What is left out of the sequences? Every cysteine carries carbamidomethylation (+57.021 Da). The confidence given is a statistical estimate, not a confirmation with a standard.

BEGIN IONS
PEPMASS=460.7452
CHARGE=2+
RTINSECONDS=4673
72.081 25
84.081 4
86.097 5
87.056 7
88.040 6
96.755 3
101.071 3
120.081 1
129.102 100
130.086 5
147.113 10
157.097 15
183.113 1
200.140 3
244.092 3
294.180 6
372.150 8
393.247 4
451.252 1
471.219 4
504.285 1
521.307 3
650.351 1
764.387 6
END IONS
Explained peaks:
imm V	72.081
imm K-NH3	84.081
imm N	87.056
imm Q	101.071
imm F	120.081
a(2)	129.102
y(1)-NH3	130.086
y(1)	147.113
b(2)	157.097
int. NE	244.092
y(2)	294.180
int. NEQ	372.150
y(3)	393.247
int. VNEQ	471.219
y(4)-NH3	504.285
y(4)	521.307
y(5)	650.351
y(6)	764.387
Sequence: GVNEQVFK, confident
PTMs: none; Molecular formula: C41H65N11O13; Backbone bonds with an ion: 6 of 7; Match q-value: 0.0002; From protein: Uncharacterized protein (TRIADDRAFT_37628, B3RW70); Observed mass: 919.476 Da; Order not shown by the fragments: G1-V2

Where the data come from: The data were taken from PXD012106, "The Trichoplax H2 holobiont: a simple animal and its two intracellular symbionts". The sample was sourced from Trichoplax sp. H2. Recorded for this sample: material: whole animals. The proteins were cleaved with trypsin. MS/MS on Q Exactive, fragmentation by HCD.